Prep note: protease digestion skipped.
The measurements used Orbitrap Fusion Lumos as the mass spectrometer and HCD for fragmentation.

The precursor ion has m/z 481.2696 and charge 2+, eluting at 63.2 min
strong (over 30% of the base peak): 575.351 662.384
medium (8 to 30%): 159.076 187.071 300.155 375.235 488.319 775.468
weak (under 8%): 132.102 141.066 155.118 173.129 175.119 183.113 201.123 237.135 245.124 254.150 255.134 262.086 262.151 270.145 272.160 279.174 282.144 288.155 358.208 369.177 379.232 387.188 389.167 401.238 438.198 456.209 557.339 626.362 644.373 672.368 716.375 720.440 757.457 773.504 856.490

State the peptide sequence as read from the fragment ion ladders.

With a charge of 2+, the precursor at m/z 481.2696 amounts to 960.525 Da as a neutral molecule.

Reading the y ions from the C-terminus, with water plus a proton (19.018) as the start:
y1 175.119: +156.101 = R
y2 262.151: +87.032 = S
y3 375.235: +113.084 = L/I
y4 488.319: +113.084 = L/I
y5 575.351: +87.032 = S
y6 662.384: +87.033 = S
y7 775.468: +113.084 = L/I
Last y -> MH+ (whole peptide): 186.06 = a gap that fits W, or A + D, or E + G (order open)

b series | from N-terminus | start H+ (1.007):
b(n) 187.071: +186.064 = a gap that fits W, or A + D, or E + G (order open)
b(n) 300.155: +113.084 = L/I
b(n) 387.188: +87.033 = S

These steps get as far as {186.064}LSSLLSR, leaving the gaps open. Leu and Ile weigh the same, so both are written L.

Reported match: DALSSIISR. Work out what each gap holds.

186.064: DA, 186.064 by calculation
The peptide's calculated mass is 960.524 Da.

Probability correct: 99%
Fragment annotation: 175.119 [y(1)]; 262.151 [y(2)]; 375.235 [y(3)]; 488.319 [y(4)]; 575.351 [y(5)]; 662.384 [y(6)]; 775.468 [y(7)]; 187.071 [b(2)]; 300.155 [b(3)]; 387.188 [b(4)]; 245.124 [y(2)-NH3]; 358.208 [y(3)-NH3]; 557.339 [y(5)-H2O]; 279.174 [y(5)-H2O^2+]; 644.373 [y(6)-H2O]; 757.457 [y(7)-H2O]; 379.232 [y(7)-H2O^2+]; 282.144 [b(3)-H2O]; 369.177 [b(4)-H2O]; 456.209 [b(5)-H2O]; 159.076 [a(2)]; 272.160 [a(3)]; 173.129 [LS-CO internal]; 183.113 [LS-H2O internal]; 201.123 [LS internal]; 270.145 [LSS-H2O internal]; 288.155 [LSS internal]; 401.238 [LSSI internal]